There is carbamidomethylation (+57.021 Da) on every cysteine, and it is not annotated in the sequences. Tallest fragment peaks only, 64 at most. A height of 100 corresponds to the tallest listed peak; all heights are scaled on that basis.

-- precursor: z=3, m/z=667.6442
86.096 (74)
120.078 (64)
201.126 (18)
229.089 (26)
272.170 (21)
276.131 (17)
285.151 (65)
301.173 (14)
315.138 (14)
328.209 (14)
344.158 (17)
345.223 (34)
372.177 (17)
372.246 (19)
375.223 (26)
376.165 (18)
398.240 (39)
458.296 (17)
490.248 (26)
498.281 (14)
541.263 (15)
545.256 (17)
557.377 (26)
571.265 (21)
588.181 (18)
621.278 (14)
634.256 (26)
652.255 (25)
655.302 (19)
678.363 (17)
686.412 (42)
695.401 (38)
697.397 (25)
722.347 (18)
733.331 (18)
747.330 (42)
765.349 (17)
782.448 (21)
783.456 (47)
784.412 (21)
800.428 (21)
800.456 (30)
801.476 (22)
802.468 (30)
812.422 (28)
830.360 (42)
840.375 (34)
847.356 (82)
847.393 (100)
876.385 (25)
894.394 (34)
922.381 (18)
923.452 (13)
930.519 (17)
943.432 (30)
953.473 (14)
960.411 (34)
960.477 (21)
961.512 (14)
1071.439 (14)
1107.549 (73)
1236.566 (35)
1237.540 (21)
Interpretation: FSGSSWIEFLNNEDDLK (strong)
Mods: none
Theoretical neutral mass: 1999.9163 Da
Error: -2.8 ppm
Share of listed intensity explained: 27%
Bonds covered: 5 of 16
Protein: Kinetochore-associated protein 1 (KNTC1, P50748)
Residues whose order the peaks leave open: F1-I7, F9-N11, N12-E13, D15-K17
Peak identities:
86.096 (74) (immonium L/I)
120.078 (64) (immonium F)
201.126 (18) (unknown)
229.089 (26) (unknown)
272.170 (21) (unknown)
276.131 (17) (unknown)
285.151 (65) (unknown)
301.173 (14) (unknown)
315.138 (14) (unknown)
328.209 (14) (unknown)
344.158 (17) (unknown)
345.223 (34) (unknown)
372.177 (17) (unknown)
372.246 (19) (unknown)
375.223 (26) (y(3))
376.165 (18) (unknown)
398.240 (39) (unknown)
458.296 (17) (unknown)
490.248 (26) (y(4))
498.281 (14) (unknown)
541.263 (15) (unknown)
545.256 (17) (y(9)-H2O++)
557.377 (26) (unknown)
571.265 (21) (unknown)
588.181 (18) (unknown)
621.278 (14) (unknown)
634.256 (26) (b(6)-H2O)
652.255 (25) (unknown)
655.302 (19) (unknown)
678.363 (17) (unknown)
686.412 (42) (unknown)
695.401 (38) (unknown)
697.397 (25) (unknown)
722.347 (18) (unknown)
733.331 (18) (y(6))
747.330 (42) (b(7)-H2O)
765.349 (17) (b(7))
782.448 (21) (unknown)
783.456 (47) (unknown)
784.412 (21) (unknown)
800.428 (21) (unknown)
800.456 (30) (unknown)
801.476 (22) (unknown)
802.468 (30) (unknown)
812.422 (28) (unknown)
830.360 (42) (y(7)-NH3)
840.375 (34) (unknown)
847.356 (82) (unknown)
847.393 (100) (unknown)
876.385 (25) (b(8)-H2O)
894.394 (34) (b(8))
922.381 (18) (unknown)
923.452 (13) (unknown)
930.519 (17) (unknown)
943.432 (30) (y(8)-NH3)
953.473 (14) (unknown)
960.411 (34) (unknown)
960.477 (21) (unknown)
961.512 (14) (unknown)
1071.439 (14) (unknown)
1107.549 (73) (unknown)
1236.566 (35) (y(10))
1237.540 (21) (unknown)

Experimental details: Species of origin: Homo sapiens. The peptides result from digestion with trypsin. Source instrument: TripleTOF 5600.